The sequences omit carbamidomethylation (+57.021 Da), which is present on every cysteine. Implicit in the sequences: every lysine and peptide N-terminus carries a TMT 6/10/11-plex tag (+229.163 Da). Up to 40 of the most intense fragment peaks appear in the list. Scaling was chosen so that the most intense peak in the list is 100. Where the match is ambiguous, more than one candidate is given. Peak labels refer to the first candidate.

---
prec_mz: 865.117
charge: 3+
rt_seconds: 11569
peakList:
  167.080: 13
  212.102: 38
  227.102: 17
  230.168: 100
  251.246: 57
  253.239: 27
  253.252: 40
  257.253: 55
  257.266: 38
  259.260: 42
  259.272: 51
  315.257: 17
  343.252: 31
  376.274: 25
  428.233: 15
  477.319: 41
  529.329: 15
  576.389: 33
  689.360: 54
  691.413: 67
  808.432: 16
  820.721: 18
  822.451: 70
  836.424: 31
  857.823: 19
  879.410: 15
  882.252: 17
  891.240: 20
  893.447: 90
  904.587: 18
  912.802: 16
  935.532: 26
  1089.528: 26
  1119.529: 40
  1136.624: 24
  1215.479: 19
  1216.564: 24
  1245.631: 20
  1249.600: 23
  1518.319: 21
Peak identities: y1 376.274, y2 477.319, y3 576.389, y4 691.413, y5 822.451, y6 935.532, b1 343.252, b2 529.329, b3 689.360, b4 836.424, b5 893.447, b7 1119.529, a1 315.257, a4 808.432, int(PN) 212.102, int(PE) 227.102, whole tag 230.168
Sequence: IWCFGPEGTGPNLLMDVTK
Confidence: very strong
Alternatives: -
Calculated monoisotopic mass: 2592.3486 Da
Bond coverage: 12 of 18
Organism: Mytilus galloprovincialis
Observed mass: 2592.329 Da
Residues whose order the peaks leave open: P6-E7, G8-L13

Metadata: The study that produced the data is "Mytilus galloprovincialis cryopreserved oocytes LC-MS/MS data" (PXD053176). The origin of the sample is Mytilus galloprovincialis. Sample details: material: oocytes; multiplexed conditions: seawater control, DMSO 1.5 M, ethylene glycol 1.5 M, each cryoprotectant with flash freezing or monitored slow freezing; fraction: 7. Digestion of the proteins employed trypsin. Data were collected on LTQ Orbitrap Elite.